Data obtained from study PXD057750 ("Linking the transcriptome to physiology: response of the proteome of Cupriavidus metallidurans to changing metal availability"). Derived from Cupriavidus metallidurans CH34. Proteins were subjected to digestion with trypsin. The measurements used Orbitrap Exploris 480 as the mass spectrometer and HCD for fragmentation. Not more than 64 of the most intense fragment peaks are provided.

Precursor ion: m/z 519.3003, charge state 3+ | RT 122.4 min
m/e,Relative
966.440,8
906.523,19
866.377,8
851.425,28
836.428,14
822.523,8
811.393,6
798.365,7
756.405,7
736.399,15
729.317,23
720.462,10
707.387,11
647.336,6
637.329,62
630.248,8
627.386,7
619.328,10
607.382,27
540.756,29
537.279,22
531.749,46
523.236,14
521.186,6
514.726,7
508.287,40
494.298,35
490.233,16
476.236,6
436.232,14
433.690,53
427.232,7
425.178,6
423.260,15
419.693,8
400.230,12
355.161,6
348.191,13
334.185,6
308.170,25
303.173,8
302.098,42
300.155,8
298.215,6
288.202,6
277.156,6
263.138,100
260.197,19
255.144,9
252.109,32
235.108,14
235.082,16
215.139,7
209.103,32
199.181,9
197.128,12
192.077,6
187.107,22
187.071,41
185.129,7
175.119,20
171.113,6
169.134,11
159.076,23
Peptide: AHVQTLGELIAYLK (firm, 99%)
Molecular formula: C72H118N18O20; Error: +1.3 ppm; Share of listed intensity explained: 24%; Protein: Extra-cytoplasmic solute receptor protein (bug, Q1LBP3); Protein's organism: Cupriavidus metallidurans
Peak labels: 209.103 -> b(2)+ | 260.197 -> y(2)+ | 298.215 -> internal-LIA | 300.155 -> internal-LGE | 308.170 -> b(3)+ | 348.191 -> internal-IAY | 423.260 -> y(3)+ | 436.232 -> b(4)+ | 494.298 -> y(4)+ | 537.279 -> b(5)+ | 607.382 -> y(5)+ | 707.387 -> b(7)+ | 720.462 -> y(6)+ | 836.428 -> b(8)+ | 906.523 -> y(8)+